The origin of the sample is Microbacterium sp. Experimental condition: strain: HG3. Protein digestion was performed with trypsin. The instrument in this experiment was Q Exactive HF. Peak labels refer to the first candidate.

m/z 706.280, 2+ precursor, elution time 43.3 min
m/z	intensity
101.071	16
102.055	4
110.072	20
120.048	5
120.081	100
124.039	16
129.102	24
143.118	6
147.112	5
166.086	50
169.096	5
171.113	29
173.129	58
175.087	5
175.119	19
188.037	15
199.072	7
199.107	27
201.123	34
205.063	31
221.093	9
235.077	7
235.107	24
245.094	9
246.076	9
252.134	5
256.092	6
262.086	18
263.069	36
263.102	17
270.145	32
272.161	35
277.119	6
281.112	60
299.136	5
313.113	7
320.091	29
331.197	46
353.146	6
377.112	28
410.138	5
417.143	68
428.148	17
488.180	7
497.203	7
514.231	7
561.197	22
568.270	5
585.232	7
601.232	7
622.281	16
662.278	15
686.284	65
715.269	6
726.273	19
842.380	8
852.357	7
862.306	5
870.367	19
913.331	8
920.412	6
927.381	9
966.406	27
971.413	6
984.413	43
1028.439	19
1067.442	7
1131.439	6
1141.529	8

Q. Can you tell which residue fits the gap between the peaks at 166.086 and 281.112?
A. Gap 115.026: aspartate (D), residue mass 115.027.

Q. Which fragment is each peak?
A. imm F = 120.081; y1 = 166.086; internal PA = 169.096; a2 = 171.113; b2 = 199.107; internal M[+15.9949]G = 205.063; internal M[+15.9949]D-CO = 235.077; internal PM[+15.9949] = 245.094; b3-H2O = 252.134; internal GGM[+15.9949] = 262.086; internal M[+15.9949]D = 263.069; y2-H2O = 263.102; b3 = 270.145; y2 = 281.112; internal PSGG = 299.136; internal M[+15.9949]GD = 320.091; internal GGM[+15.9949]D = 377.112; y3-H2O = 410.138; internal PM[+15.9949]GD = 417.143; y3 = 428.148; b5 = 514.231; internal PSGGM[+15.9949]D = 561.197; internal PAPM[+15.9949]GD = 585.232; b7-CH4SO = 622.281; y7-CH4SO = 662.278; b7 = 686.284; y7 = 726.273; b9-H2O = 852.357; b9 = 870.367; b11-CH4SO = 920.412; b10 = 927.381; b11-H2O = 966.406; b11 = 984.413; b12-CH4SO = 1067.442; b12 = 1131.439

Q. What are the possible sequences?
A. TPAPM[+15.9949]GDPSGGM[+15.9949]DF (confidence 0.99)
Probable second peptide in the scan: TVAVLGAM[+15.9949]SELGESAGEAHDR/3 at m/z 706.01, with y1 = 175.119; b2 = 201.123; b3 = 272.161; y9 = 971.413; y10 = 1028.439; y11 = 1141.529